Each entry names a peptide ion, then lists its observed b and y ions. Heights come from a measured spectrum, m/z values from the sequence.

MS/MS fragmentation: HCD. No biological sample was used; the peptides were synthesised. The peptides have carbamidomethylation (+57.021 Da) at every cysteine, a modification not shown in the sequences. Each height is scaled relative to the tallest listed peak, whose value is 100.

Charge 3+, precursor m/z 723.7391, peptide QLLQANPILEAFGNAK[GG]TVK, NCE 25
147.113	22	y1
242.150	58	b2
355.234	24	b3
489.772	13	y8²⁺
554.330	12	b5
589.367	11	y4
660.404	11	y5
668.373	50	b6
751.422	42	y13²⁺
774.447	31	y6
808.444	21	y14²⁺
831.468	100	y7
843.962	36	y15²⁺
878.509	38	b8
907.992	18	y16²⁺
962.518	18	b17²⁺
964.534	57	y17²⁺
978.537	80	y8
1049.574	27	y9
1120.636	18	b10
1178.616	31	y10
1291.700	18	y11

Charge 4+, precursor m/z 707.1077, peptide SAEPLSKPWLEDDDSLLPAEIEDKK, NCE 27
147.113	2	y1
159.076	76	b2
275.208	10	y2
288.119	32	b3
385.172	1	b4
390.235	2	y3
465.251	56	y8²⁺
498.256	2	b5
519.277	3	y4
521.793	10	y9²⁺
578.335	3	y10²⁺
585.288	1	b6
610.639	1	y16³⁺
621.851	5	y11²⁺
632.361	4	y5
679.364	5	y12²⁺
705.016	4	y18³⁺
736.878	4	y13²⁺
747.714	3	y19³⁺
761.404	4	y6
776.725	9	y20³⁺
794.391	14	y14²⁺
814.420	7	y21³⁺
832.441	5	y7
835.881	4	b15²⁺
846.771	95	y22³⁺
858.912	16	y15²⁺
889.785	4	y23³⁺
915.454	4	y16²⁺
929.494	100	y8
1042.578	10	y9
1057.020	11	y18²⁺
1155.662	2	y10
1164.584	4	y20²⁺
1242.694	1	y11

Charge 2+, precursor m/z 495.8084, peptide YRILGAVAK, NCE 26
147.113	49	y1
218.150	54	y2
317.218	6	y3
320.172	5	b2
337.703	4	b6²⁺
387.237	8	b7²⁺
422.756	3	b8²⁺
445.277	5	y5
546.340	4	b4
558.361	3	y6
603.361	3	b5
671.445	12	y7
674.398	49	b6
773.467	99	b7
844.504	100	b8

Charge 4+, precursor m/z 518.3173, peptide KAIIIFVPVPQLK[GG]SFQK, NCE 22
343.734	4	b6²⁺
393.268	5	b7²⁺
426.307	6	b4
429.247	16	y10³⁺
462.270	2	y11³⁺
509.272	2	y4
539.392	15	b5
545.306	44	y8²⁺
594.840	2	y9²⁺
643.367	100	y10²⁺
686.460	53	b6
692.901	7	y11²⁺
751.410	1	y5
766.435	3	y12²⁺
785.528	8	b7
1089.605	7	y8

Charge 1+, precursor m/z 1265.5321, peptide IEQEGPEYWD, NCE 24
320.124	2	y2
371.193	2	b3
483.187	4	y3
500.235	6	b4
557.257	6	b5
654.309	2	b6
709.283	64	y5
766.304	76	y6
783.352	33	b7
895.347	28	y7
946.415	100	b8
1023.405	37	y8
1132.495	87	b9
1152.448	4	y9